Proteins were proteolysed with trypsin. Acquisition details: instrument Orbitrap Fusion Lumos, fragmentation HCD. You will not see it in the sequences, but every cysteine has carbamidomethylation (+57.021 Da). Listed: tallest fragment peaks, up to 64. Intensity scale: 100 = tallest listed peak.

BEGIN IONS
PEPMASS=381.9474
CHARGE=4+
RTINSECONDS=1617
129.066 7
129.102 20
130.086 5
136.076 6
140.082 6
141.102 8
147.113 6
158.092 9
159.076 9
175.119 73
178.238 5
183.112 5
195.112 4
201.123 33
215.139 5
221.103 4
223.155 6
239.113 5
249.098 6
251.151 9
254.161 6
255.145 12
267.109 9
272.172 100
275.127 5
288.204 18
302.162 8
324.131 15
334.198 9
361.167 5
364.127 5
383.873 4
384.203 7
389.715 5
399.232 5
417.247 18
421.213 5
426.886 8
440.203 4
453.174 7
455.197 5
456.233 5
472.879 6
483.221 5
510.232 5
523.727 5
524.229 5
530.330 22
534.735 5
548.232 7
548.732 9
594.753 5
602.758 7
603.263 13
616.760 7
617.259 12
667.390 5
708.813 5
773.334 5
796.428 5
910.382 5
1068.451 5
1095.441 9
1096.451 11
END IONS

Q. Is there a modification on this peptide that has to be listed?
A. Nope.

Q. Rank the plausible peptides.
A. DLEQKDEHLELR [high, 99%]

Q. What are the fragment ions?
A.
158.092: y1-17
175.119: y1
201.123: a2
288.204: y2
334.198: y5^2
389.715: y6-18^2
399.232: y3-18
417.247: y3
456.233: y7^2
510.232: internal-KDEH
530.330: y4
667.390: y5
796.428: y6

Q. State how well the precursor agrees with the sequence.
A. With a calculated m/z of 381.9468, the error comes to +1.6 ppm.